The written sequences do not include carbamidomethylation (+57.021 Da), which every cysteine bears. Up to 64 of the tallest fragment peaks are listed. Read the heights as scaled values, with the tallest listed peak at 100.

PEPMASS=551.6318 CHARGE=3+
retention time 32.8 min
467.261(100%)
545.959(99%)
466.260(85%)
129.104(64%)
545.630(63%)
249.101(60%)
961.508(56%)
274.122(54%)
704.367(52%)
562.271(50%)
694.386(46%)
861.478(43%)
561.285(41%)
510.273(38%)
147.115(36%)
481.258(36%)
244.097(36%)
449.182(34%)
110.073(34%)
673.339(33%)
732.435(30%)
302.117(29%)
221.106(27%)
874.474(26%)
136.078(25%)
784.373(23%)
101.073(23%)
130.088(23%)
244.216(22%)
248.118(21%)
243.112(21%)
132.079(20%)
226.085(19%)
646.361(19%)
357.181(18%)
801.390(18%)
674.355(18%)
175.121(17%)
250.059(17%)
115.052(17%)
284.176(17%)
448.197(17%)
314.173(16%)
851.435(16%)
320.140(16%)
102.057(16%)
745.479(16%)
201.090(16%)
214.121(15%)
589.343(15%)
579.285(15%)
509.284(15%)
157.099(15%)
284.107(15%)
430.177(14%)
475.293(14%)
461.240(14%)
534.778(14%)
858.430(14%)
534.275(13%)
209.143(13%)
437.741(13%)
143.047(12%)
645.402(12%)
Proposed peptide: QHAELISGIDKENAK
ID confidence: 99%
PTMs: none
Calculated mass: 1651.8529 Da
Mass error: +12.5 ppm
From protein: Nucleotide-binding protein RAK27_17345 (RAK27_17345, A0AAW9KE67)
Location: 95-109
Species: Carnobacterium maltaromaticum
Residues whose order the peaks leave open: Q1-H2, A3-I6, G8-I9, E12-A14
Peaks accounted for: {"545.959": "prec-NH3+++", "466.260": "b9-H2O++", "129.104": "y1-H2O", "545.630": "prec-H2O+++", "249.101": "b2-NH3", "961.508": "y9", "704.367": "y6", "562.271": "b5-NH3", "694.386": "y13++", "561.285": "b5-H2O", "147.115": "y1", "481.258": "y9++", "244.097": "internal EN", "449.182": "b4-NH3", "110.073": "imm(H)", "874.474": "y8", "101.073": "a1", "130.088": "y1-NH3", "248.118": "b2-H2O", "226.085": "internal EN-H2O", "448.197": "b4-H2O", "314.173": "internal AEL", "320.140": "b3-NH3", "102.057": "imm(E)", "201.090": "internal AE", "589.343": "y5", "461.240": "y4", "437.741": "y8++"}
Looks chimeric with: NQESGLTNIK (2+, m/z 552.30): b2 243.112, y4 475.293, y6 645.402, y7 732.435, y8 861.478

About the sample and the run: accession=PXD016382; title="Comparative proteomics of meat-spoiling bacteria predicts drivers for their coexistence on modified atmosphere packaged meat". Conditions of this sample: material: bacterial cells; medium: meat simulation medium; time: exponential growth phase. The sample was digested using trypsin. MS/MS on Q Exactive HF-X, fragmentation by HCD.